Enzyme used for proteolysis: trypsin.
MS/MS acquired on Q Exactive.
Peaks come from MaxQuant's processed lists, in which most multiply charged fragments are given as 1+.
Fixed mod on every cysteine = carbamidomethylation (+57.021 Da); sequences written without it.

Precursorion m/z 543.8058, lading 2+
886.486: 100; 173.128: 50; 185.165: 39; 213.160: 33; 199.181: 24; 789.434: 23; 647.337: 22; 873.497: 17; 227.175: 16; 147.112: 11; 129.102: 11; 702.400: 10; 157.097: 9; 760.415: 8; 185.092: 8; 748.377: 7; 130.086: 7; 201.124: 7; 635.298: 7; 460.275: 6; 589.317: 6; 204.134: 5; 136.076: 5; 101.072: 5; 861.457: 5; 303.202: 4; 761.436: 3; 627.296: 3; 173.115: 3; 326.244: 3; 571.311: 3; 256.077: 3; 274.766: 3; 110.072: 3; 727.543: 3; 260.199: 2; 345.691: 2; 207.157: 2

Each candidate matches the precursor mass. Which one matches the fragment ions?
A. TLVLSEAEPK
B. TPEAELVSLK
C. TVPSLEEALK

C (TVPSLEEALK).

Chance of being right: 99%
Marked peaks: {"129.102": "y_1-H2O", "130.086": "y_1-NH3", "147.112": "y_1", "157.097": "internal-PS-CO", "173.128": "a_2", "185.092": "internal-PS", "201.124": "b_2", "260.199": "y_2", "460.275": "y_4", "571.311": "y_5-H2O", "589.317": "y_5", "627.296": "internal-PSLEEA", "702.400": "y_6", "789.434": "y_7", "886.486": "y_8"}